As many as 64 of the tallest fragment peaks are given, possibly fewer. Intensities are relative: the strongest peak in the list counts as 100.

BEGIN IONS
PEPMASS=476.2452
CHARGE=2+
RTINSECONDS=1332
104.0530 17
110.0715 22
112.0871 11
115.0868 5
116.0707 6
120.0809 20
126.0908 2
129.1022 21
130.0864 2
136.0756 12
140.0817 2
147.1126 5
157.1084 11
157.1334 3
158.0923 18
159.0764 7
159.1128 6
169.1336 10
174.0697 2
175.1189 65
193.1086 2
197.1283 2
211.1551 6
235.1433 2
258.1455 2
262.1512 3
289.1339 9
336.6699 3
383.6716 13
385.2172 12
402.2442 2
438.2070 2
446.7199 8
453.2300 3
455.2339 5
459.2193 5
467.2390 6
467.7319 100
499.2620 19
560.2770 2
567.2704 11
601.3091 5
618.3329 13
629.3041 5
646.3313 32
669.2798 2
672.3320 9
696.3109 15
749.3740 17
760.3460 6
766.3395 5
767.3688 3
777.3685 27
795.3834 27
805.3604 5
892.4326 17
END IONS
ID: RVENFMR (99%)
PTMs: none; Elemental formula: C40H66N14O11S; Monoisotopic mass: 950.4756 Da; Mass error: +0.2 ppm; Explained intensity: 68%; Backbone bonds with an ion: 6 of 6; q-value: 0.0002; Organism: Toxoplasma gondii
Annotated peaks:
| m/z | ion |
|---|---|
| 104.0530 | imm(M) |
| 112.0871 | imm(R-NH3) |
| 120.0809 | imm(F) |
| 157.1084 | y1-H2O |
| 158.0923 | y1-NH3 |
| 175.1189 | y1 |
| 289.1339 | y2-NH3 |
| 385.2172 | b3 |
| 453.2300 | y3 |
| 467.2390 | precursor-H2O²⁺ |
| 467.7319 | precursor-NH3²⁺ |
| 499.2620 | b4 |
| 567.2704 | y4 |
| 618.3329 | a5 |
| 629.3041 | b5-NH3 |
| 646.3313 | b5 |
| 696.3109 | y5 |
| 749.3740 | a6 |
| 760.3460 | b6-NH3 |
| 777.3685 | b6 |
| 795.3834 | y6 |

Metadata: organism=Toxoplasma gondii RH. The study sought to identify conoid-associated proteins in Toxoplasma gondii tachyzoites by proximity biotinylation (BioID). Three apical bait proteins (SAS6L, RNG2, MORN3) were fused to the biotin ligase BirA*, and streptavidin-enriched proteins were compared with those from the untagged parental line by label-free spectral counting. Sample conditions: strain: RH Δku80 TATi; material: tachyzoites; treatment: biotin; dose: 150 µM; time: 24 h; medium: ED1 medium in human foreskin fibroblasts; extract: streptavidin pulldown. The sample was digested using trypsin. Instrument for these spectra: Q Exactive.